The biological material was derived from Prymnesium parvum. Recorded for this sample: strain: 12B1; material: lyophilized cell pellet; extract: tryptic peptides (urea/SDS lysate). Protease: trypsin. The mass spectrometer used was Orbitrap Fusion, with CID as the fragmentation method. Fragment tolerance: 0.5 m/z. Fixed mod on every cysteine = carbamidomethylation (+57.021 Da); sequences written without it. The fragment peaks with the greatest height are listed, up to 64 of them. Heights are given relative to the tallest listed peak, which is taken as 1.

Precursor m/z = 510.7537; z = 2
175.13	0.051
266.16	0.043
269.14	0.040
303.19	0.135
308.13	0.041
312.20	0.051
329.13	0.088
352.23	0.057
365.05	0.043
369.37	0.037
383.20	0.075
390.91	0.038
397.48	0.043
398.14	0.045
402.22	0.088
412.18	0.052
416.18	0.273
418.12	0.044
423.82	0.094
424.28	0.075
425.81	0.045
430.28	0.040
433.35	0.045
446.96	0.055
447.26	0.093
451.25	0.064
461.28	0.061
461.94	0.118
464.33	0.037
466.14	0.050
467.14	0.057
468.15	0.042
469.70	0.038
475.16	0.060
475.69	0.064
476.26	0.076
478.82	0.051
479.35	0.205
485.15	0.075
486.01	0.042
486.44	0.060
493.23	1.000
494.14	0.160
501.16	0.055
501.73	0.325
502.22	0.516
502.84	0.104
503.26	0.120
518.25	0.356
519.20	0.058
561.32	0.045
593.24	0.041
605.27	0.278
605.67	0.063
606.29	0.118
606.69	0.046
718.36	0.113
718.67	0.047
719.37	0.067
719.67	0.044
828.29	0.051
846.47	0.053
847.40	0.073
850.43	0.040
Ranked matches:
#1 SSQLSGGTQR (99%)
PTMs: none
Elemental formula: C39H69N15O17
Calculated mass: 1019.4996 Da
Matched intensity: 32%
Bonds covered: 4 of 9
Protein's organism: Prymnesium parvum
Order not fixed by the main ion series: Q3-L4, G7-R10
Annotated peaks: 502.22 is prec-H2O++, 518.25 is y5+, 605.27 is y6+, 416.18 is b4+, 303.19 is y2+ or b3+, 503.26 is b5+, 718.36 is y7+ or b8+, 423.82 is y8++, 485.15 is b5-H2O+, 461.28 is y4+, 519.20 is y5+ iso1, 398.14 is b4-H2O+